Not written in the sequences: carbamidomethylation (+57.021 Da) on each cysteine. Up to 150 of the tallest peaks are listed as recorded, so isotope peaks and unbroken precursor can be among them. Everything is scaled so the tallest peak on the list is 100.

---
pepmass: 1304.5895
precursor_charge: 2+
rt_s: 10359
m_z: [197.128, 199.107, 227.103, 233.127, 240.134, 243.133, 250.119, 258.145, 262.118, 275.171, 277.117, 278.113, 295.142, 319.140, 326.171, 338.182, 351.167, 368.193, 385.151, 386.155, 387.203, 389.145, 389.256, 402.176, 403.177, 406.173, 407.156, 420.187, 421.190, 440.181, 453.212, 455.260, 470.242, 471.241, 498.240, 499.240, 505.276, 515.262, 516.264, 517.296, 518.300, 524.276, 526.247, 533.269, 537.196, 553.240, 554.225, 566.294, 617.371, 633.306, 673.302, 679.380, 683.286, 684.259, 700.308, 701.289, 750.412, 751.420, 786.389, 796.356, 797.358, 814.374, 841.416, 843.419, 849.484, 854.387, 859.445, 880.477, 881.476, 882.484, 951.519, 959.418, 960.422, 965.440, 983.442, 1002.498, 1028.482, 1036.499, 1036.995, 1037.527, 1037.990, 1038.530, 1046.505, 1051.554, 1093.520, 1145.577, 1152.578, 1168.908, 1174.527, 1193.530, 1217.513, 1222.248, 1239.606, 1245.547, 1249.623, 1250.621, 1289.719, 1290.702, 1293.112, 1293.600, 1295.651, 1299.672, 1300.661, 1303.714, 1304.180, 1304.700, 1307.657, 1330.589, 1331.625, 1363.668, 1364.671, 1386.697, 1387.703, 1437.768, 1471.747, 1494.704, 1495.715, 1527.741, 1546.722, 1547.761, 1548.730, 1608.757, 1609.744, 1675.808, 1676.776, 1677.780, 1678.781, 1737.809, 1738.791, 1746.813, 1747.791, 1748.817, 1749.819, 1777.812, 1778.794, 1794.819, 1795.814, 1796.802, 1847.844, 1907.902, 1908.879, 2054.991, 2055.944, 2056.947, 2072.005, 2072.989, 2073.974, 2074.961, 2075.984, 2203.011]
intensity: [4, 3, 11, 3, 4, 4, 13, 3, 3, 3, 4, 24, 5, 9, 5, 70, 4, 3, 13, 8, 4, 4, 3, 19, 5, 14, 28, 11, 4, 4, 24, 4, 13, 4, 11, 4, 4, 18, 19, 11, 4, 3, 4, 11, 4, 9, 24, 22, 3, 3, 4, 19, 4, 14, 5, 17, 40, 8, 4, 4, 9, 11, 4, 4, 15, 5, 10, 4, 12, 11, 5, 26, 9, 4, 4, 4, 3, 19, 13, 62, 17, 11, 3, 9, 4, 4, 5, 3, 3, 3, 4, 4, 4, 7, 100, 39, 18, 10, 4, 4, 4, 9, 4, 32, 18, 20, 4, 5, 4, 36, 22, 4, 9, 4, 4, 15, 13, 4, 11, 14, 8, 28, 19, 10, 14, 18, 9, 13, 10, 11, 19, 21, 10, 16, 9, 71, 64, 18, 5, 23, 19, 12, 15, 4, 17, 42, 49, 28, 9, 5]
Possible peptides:
1. NYQ(deam)FFIGENMNPDGMVALLDYR (near certain)
Modifications: deamidation on Q3 | Calculated monoisotopic mass: 2607.1774 Da | Precursor error: -5.0 ppm | Explained intensity: 48% | Cleavages seen: 18 of 21 | From protein: Translationally-controlled tumor protein (TPT1, P13693) | Taxon: Homo sapiens | Order not fixed by the main ion series: N1-Y2, G14-M15, Y21-R22
Ions assigned: 250.119 a2, 277.117 Q(deam)F internal, 278.113 b2, 295.142 FF internal, 338.182 y2, 389.145 b3-H2O, 407.156 b3, 440.181 YQ(deam)F internal, 453.212 y3, 537.196 b4-NH3, 554.225 b4, 566.294 y4, 673.302 a5, 679.380 y5, 683.286 b5-H2O, 684.259 b5-NH3, 701.289 b5, 750.412 y6, 751.420 y6 isotope, 796.356 b6-H2O, 797.358 b6-NH3, 814.374 b6, 849.484 y7, 854.387 b7-NH3, 1037.527 y9, 1038.530 y9 isotope, 1152.578 y10, 1245.547 b10, 1249.623 y11, 1250.621 y11 isotope, 1363.668 y12, 1364.671 y12 isotope, 1494.704 y13, 1495.715 y13 isotope, 1608.757 y14, 1737.809 y15, 1777.812 y16-NH3, 1794.819 y16, 1795.814 y16 isotope, 1796.802 y16 2nd isotope, 1907.902 y17, 2054.991 y18

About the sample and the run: Origin (species): Homo sapiens. Digested with trypsin. Precursor fragmentation: HCD.